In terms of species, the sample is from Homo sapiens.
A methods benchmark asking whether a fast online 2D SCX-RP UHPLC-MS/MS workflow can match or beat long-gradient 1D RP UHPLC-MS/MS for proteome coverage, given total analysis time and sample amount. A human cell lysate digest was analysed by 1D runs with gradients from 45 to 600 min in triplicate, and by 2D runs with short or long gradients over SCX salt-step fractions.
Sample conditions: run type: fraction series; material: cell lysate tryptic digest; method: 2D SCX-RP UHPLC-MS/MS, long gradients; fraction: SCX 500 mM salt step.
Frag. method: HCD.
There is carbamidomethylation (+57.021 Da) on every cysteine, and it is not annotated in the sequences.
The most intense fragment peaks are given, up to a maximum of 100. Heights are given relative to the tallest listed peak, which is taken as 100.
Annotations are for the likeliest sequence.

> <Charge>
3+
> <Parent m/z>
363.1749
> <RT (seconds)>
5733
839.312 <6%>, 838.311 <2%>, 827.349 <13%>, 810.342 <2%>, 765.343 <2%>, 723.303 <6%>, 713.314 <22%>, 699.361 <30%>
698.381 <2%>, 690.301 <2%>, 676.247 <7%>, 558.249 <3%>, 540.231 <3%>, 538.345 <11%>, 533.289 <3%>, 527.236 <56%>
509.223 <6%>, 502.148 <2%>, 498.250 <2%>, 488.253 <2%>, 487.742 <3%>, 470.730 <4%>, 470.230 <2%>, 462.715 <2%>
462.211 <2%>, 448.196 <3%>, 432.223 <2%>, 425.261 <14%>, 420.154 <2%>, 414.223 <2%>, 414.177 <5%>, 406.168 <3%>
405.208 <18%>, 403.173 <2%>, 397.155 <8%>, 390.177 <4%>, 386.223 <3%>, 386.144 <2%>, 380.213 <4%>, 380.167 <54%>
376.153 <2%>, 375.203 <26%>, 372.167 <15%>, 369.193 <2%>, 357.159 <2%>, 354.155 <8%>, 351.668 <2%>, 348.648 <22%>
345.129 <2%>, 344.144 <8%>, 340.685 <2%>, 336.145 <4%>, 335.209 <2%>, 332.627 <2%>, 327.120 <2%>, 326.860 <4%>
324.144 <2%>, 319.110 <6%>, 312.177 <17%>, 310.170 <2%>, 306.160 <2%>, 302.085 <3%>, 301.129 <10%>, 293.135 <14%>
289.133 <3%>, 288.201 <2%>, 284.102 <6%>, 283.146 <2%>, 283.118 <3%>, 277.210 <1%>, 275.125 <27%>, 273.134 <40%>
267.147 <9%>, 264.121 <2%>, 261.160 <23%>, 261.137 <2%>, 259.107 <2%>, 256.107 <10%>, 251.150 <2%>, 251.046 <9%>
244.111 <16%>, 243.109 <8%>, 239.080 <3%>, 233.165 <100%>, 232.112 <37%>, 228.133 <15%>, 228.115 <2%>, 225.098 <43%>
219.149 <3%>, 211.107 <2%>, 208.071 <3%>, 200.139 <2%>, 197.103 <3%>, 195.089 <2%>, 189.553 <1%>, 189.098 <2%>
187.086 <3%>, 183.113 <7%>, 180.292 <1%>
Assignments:
| m/z | ion |
|---|---|
| 233.165 | a2 |
| 527.236 | y4 |
| 380.167 | y3 |
| 275.125 | y2-H2O |
| 375.203 | b3 |
| 261.160 | b2 |
| 713.314 | y5 |
| 372.167 | internal FSH |
| 293.135 | y2 |
| 827.349 | y6 |
| 354.155 | internal FSH-H2O |
| 509.223 | y4-H2O |
| 414.177 | y6++ |
| 470.730 | y7++ |
| 448.196 | internal NWF |
| 558.249 | internal WFSH |
| 462.715 | y7-NH3++ M+1 |
| 462.211 | y7-NH3++ |
| 357.159 | y5++ |
| 264.121 | y4++ |
Assignment: FINWFSHH - 99%
PTMs: none; Formula: C54H66N14O11; Theoretical neutral mass: 1086.5035 Da; Explained intensity: 44%; Bonds covered: 6 of 7; Protein's organism: Homo sapiens; Residues the ladder does not order: none